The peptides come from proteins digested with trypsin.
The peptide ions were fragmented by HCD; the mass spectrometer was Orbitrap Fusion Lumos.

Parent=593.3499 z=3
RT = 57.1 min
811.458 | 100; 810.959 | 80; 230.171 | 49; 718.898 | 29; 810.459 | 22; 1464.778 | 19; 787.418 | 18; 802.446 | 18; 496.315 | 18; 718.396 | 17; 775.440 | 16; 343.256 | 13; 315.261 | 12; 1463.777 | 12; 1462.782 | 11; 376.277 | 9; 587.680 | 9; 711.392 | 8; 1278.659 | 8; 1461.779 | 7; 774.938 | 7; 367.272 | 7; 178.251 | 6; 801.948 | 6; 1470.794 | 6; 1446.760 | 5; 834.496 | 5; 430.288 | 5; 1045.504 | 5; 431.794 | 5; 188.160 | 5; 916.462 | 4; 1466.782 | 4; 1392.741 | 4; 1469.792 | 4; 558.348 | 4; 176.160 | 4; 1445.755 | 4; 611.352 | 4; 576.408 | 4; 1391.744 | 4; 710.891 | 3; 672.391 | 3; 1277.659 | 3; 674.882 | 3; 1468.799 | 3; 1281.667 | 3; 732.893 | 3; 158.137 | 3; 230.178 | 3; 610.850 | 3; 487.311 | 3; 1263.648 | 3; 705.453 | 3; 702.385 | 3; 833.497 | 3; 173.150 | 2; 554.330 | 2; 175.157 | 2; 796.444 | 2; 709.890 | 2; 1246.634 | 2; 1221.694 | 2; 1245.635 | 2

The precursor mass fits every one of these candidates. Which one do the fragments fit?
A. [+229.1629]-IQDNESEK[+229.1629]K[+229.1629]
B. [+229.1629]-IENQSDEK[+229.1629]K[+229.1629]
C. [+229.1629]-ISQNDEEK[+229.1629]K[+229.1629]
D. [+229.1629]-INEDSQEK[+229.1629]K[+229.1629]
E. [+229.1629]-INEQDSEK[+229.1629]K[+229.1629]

(C)
Per candidate, the matched b and y ions number 7 for A, 7 for B, 14 for C, 7 for D and 7 for E.

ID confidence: 99%
Marked peaks: intact tag (230.17), y8^2+i (718.90), b5 (787.42), y4^2 (496.32), y8^2 (718.40), b1 (343.26), a1 (315.26), y1 (376.28), prec-NH3^3 (587.68), y2^2 (367.27), b2 (430.29), b7 (1045.50), y3^2 (431.79), b6 (916.46), b3 (558.35), y6^2+i (611.35), b4 (672.39), y7^2 (674.88), y6^2 (610.85), y4-H2O^2 (487.31), y8-NH3^2 (709.89)